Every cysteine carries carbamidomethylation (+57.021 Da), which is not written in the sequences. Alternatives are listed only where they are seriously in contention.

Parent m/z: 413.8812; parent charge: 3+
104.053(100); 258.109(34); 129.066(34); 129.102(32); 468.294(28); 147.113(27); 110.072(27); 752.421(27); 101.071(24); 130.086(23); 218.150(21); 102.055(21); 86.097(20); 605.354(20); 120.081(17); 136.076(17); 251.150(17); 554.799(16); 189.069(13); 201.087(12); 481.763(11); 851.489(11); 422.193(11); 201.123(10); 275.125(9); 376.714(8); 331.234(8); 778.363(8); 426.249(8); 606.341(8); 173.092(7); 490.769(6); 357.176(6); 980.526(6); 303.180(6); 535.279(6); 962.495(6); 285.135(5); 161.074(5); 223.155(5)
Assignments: y1+ 147.113, y2+ 218.150, y3+ 331.234, y4+ 468.294, y5+ 605.354, y5++ 303.180, y6+ 752.421, y6++ 376.714, y7+ 851.489, y7++ 426.249, y8+ 980.526, y8++ 490.769, y10++ 554.799, b2+ 189.069, y1-H2O+ 129.102, y1-NH3+ 130.086, y2-NH3+ 201.123, y8-H2O++ 481.763, a2+ 161.074, internal GA-CO 101.071, internal GA 129.066, internal AE-CO 173.092, internal AE 201.087, internal HL-CO 223.155, internal HL 251.150, internal GAE 258.109, internal HH 275.125, internal FH 285.135, internal GAEV 357.176, internal FHH 422.193, internal FHHL 535.279, L/I immonium 86.097, E immonium 102.055, M immonium 104.053, H immonium 110.072, F immonium 120.081
Best candidate: MGAEVFHHLAK
How sure: very strong
PTMs: none
Formula: C56H86N16O14S
Precursor mass error: -1.0 ppm
Matched intensity: 94%
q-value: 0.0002
Protein match: Enolase (eno, D8E0G3)
Residues: 180-190
Protein's organism: Segatella baroniae
Precursor neutral mass: 1238.622 Da
Residues whose order the peaks leave open: none

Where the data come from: The biological material was derived from Segatella baroniae B14. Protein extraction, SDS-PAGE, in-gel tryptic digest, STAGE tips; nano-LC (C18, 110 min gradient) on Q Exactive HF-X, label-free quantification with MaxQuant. Proteolytic enzyme: trypsin. Peptide fragmentation: HCD.